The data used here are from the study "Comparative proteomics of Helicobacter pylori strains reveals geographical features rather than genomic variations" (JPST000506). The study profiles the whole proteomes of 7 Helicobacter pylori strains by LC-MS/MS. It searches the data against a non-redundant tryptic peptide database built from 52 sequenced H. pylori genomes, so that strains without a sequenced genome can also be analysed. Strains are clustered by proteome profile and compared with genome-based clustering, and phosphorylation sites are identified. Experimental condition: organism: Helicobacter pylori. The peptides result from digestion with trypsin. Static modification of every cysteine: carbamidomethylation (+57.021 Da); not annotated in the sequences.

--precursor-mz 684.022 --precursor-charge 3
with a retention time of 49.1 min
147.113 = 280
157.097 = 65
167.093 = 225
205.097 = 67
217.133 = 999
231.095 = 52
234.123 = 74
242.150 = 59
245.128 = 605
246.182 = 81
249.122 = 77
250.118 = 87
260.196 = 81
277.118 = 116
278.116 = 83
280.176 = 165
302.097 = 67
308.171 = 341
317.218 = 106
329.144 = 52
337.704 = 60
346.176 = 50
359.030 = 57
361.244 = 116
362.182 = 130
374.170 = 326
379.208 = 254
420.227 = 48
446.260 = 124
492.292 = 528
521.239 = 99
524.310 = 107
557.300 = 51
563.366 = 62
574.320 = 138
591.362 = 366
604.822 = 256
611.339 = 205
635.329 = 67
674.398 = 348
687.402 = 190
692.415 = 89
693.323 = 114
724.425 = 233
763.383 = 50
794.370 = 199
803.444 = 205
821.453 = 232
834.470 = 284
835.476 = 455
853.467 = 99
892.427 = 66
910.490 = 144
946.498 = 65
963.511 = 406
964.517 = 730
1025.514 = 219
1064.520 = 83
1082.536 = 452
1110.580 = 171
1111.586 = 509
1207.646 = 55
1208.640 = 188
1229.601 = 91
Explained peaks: 147.113 [y1 +K]; 260.196 [y2 +L]; 361.244 [y3 +T]; 524.310 [y4 +Y]; 611.339 [y5 +S]; 724.425 [y6 +L]; 853.467 [y7 +E]; 910.490 [y8 +G]; 308.171 [b3 +GHL]; 379.208 [b4 +A]; 492.292 [b5 +L]; 591.362 [b6 +V]; 692.415 [b7 +T]; 821.453 [b8 +E]; 763.383 [b15 2+]; 1064.520 [y10-NH3]; 674.398 [b7-H2O]; 337.704 [b7-H2O 2+]; 803.444 [b8-H2O]; 167.093 [a2]; 280.176 [a3]; 563.366 [a6]
Rank 1: GHLALVTEFGNGELSYTLK picked at isotope +1
Certainty: 0.90
Formula: C93H145N23O29 | Monoisotopic mass: 2048.0579 Da | Measured neutral mass: 2049.044 Da (M+1 peak) | Order not fixed by the main ion series: G1-L3, F9-N11